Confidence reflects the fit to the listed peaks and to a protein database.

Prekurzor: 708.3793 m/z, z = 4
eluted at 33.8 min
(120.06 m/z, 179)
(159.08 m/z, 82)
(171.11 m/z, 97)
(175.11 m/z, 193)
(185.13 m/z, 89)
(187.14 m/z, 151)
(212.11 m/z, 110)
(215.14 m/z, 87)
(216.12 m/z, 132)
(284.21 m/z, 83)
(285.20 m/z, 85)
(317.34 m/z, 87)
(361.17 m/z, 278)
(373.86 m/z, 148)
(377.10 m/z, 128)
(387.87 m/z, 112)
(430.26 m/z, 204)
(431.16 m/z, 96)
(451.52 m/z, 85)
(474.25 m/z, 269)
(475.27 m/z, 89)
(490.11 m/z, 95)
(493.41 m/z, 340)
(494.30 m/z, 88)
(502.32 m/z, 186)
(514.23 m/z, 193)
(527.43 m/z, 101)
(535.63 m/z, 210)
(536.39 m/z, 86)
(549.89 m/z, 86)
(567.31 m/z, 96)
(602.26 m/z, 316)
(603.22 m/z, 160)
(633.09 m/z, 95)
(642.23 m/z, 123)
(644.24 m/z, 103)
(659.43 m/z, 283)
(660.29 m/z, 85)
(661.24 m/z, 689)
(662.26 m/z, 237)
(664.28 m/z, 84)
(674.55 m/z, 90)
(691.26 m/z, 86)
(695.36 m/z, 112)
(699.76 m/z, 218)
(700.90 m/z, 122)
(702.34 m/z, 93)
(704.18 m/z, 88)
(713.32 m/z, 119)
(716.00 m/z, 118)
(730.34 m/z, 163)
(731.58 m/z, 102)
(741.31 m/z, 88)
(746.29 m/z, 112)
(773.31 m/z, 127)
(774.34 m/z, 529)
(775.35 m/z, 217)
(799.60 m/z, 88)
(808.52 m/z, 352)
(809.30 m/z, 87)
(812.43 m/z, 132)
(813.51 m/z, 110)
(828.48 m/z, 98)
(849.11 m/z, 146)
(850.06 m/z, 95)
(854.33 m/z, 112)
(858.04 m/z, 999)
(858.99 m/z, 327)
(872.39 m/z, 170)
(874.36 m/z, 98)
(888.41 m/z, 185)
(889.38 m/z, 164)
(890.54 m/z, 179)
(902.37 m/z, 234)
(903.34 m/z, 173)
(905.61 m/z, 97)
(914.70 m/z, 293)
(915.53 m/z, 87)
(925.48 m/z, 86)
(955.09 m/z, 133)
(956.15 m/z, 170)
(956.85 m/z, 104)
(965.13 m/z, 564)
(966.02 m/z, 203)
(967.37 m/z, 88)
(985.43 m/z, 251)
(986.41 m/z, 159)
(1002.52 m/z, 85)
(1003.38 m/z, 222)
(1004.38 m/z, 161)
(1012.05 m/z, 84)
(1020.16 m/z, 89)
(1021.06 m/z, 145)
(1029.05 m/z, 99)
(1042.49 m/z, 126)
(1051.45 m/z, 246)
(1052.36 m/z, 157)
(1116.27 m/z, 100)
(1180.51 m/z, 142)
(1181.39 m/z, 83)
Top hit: VREEFLQTIVNALHEYGTQQLSVR 0.99
Modified residues: none
Calculated monoisotopic mass: 2829.4773 Da
Backbone bonds with an ion: 16 of 23
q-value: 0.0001
Protein's organism: Drosophila melanogaster
Neutral mass: 2829.488 Da
Peaks accounted for: Imm-F 120.06; y1 175.11; y3 361.17; b6++ 387.87; y4 474.25; y4 iso1 475.27; b8++ 502.32; b4 514.23; y5 602.26; y5 iso1 603.22; b5-NH3 644.24; b5 661.24; b5 iso1 662.26; y6-NH3 713.32; y12++ 716.00; y6 730.34; b6 774.34; b6 iso1 775.35; y14++ 808.52; y15++ 858.04; y8 888.41; b15++ 890.54; b7 902.37; b7 iso1 903.34; y16++ 914.70; y17++ 965.13; b8-H2O 985.43; b8 1003.38; b8 iso1 1004.38; y18++ 1029.05; y9 1051.45; y9 iso1 1052.36; y10 1180.51; y10 iso1 1181.39

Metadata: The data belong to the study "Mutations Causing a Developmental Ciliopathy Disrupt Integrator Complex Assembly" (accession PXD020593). Species in the dataset: Drosophila melanogaster and Homo sapiens. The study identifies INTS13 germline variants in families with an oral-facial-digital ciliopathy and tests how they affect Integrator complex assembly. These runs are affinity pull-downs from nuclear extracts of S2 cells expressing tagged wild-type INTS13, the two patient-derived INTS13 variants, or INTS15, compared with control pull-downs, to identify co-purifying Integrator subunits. Conditions of this sample: strain: S2. The protease here was trypsin. Instrument used: Orbitrap Fusion. Fragment masses are of low resolution, good to about 0.5 m/z.